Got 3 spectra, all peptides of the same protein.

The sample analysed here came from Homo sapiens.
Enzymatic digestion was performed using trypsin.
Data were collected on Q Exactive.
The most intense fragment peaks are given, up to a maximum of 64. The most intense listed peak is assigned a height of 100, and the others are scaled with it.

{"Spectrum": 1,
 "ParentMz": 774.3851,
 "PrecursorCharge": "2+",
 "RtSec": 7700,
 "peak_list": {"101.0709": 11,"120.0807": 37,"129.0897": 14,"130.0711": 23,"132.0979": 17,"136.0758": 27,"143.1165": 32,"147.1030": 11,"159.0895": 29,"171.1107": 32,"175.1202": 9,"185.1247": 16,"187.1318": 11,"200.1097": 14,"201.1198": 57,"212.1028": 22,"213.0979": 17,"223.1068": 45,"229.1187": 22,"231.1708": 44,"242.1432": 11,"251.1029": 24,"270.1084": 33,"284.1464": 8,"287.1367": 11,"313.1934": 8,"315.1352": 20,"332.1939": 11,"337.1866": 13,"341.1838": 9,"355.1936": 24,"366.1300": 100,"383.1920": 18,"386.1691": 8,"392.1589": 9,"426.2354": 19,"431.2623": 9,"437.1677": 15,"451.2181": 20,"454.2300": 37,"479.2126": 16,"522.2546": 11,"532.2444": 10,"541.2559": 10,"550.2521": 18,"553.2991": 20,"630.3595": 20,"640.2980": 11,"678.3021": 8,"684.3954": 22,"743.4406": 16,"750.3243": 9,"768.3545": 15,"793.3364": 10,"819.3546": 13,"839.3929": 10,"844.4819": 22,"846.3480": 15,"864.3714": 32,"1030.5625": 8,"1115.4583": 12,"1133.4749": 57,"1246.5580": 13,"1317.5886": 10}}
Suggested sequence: SYDIAQDAPDGLAVL
Estimated confidence: near certain, 99%
Alternative assignments: none found
Peak annotations: Imm-Q 101.0709, Imm-Y 136.0758, a2 223.1068, y2 231.1708, b2 251.1029, PDG internal 270.1084, b3 366.1300, PDGL internal 383.1920, AQDA internal 386.1691, a4 451.2181, PDGLA internal 454.2300, b4 479.2126, a5 522.2546, b5-H2O 532.2444, b5 550.2521, PDGLAV internal 553.2991, b6 678.3021, y7 684.3954, b7 793.3364, b8 864.3714, b11-H2O 1115.4583, b11 1133.4749, b12 1246.5580, b13 1317.5886

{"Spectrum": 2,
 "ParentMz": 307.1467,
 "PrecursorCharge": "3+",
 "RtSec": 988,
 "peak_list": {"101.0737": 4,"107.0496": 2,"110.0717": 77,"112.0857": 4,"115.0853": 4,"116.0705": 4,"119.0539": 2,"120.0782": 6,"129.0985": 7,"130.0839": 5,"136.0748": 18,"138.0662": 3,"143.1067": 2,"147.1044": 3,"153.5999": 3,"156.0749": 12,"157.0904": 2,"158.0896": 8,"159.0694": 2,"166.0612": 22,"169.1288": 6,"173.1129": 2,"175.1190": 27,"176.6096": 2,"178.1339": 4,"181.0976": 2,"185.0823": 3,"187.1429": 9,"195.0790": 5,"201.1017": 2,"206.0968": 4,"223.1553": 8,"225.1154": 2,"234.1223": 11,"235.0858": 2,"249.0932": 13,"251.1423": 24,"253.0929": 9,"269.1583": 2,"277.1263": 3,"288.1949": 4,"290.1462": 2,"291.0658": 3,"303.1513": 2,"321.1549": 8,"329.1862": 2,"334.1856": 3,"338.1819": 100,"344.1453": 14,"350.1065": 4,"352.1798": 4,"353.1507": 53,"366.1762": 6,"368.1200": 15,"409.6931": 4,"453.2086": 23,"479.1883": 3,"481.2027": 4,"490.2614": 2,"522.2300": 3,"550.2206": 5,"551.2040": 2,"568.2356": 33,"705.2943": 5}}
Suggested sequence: TIHN[+0.9840]DYR
Estimated confidence: near certain, 99%
Alternative assignments: none found
Peak annotations: Imm-H 110.0717, Imm-R-NH3 112.0857, Imm-Y 136.0748, y1-NH3 158.0896, y1 175.1190, a2 187.1429, HN[+0.9840] internal 253.0929, y2-NH3 321.1549, b3-H2O 334.1856, y2 338.1819, y5-H2O++ 344.1453, y5++ 353.1507, IHN[+0.9840] internal 366.1762, HN[+0.9840]D internal 368.1200, y6++ 409.6931, y3 453.2086, IHN[+0.9840]D internal 481.2027, y4-H2O 550.2206, y4-NH3 551.2040, y4 568.2356, y5 705.2943

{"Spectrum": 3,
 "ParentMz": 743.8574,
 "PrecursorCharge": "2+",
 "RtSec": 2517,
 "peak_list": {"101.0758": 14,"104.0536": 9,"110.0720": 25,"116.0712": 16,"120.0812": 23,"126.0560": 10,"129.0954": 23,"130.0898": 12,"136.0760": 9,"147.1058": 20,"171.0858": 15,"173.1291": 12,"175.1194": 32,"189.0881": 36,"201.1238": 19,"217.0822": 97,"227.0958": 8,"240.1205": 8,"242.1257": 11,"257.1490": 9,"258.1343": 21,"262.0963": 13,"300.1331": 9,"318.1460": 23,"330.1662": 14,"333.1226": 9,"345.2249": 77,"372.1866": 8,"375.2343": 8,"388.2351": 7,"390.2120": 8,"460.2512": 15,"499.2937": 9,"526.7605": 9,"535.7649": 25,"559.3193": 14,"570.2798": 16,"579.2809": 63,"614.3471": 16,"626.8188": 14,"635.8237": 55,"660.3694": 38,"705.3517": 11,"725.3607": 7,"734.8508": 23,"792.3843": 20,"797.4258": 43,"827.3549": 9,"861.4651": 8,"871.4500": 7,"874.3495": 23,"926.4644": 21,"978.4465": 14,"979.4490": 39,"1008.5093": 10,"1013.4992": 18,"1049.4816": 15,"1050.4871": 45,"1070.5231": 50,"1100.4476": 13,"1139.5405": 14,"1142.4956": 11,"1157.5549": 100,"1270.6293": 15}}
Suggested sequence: SEISGSEHTVDGIR
Estimated confidence: near certain, 99%
Alternative assignments: none found
Peak annotations: Imm-H 110.0720, IS-CO internal 173.1291, y1 175.1194, a2 189.0881, IS internal 201.1238, b2 217.0822, b3 330.1662, y3 345.2249, y7-H2O++ 390.2120, y4 460.2512, y10-H2O++ 526.7605, y10++ 535.7649, y5 559.3193, y11-H2O++ 570.2798, y11++ 579.2809, y12-H2O++ 626.8188, y12++ 635.8237, y6 660.3694, precursor-H2O++ 734.8508, y7 797.4258, b8 827.3549, y8 926.4644, y9 1013.4992, y10 1070.5231, y11-H2O 1139.5405, b11 1142.4956, y11 1157.5549, y12 1270.6293

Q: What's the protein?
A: Carbonic anhydrase 6 (CA6, P23280).

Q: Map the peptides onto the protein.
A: SEISGSEHTVDGIR (119-132), SYDIAQDAPDGLAVL (148-162), TIHNDYR (258-264).

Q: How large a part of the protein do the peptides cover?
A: That is 36 of 308 residues, so 12%.